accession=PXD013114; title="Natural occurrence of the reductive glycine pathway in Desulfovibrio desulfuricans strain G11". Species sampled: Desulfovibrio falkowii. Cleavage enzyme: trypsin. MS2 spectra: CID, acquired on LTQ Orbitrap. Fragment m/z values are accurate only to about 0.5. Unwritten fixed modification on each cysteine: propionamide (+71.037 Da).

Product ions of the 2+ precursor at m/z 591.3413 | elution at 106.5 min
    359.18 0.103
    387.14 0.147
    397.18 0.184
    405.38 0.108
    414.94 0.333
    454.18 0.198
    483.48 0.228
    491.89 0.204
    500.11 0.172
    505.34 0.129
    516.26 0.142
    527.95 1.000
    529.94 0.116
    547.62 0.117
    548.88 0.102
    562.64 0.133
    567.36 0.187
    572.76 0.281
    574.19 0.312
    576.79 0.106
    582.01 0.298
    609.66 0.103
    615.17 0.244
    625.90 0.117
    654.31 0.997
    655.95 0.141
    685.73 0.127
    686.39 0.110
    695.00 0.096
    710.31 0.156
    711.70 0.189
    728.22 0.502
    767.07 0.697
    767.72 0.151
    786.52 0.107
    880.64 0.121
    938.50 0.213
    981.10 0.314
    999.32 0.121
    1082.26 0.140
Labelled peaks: 454.18: y4; 567.36: y5 +L; 654.31: y6 +S; 767.07: y7 +I; 880.64: y8 +L; 414.94: b4; 527.95: b5 +I; 615.17: b6 +S; 728.22: b7 +L; 938.50: b9 +PL; 397.18: b4-H2O; 710.31: b7-H2O; 387.14: a4
Call: ADDLISLPLPK [0.99]
Theoretical neutral mass: 1180.6703 Da; Explained intensity: 54%; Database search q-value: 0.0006; Organism: Desulfovibrio falkowii; Measured neutral mass: 1180.668 Da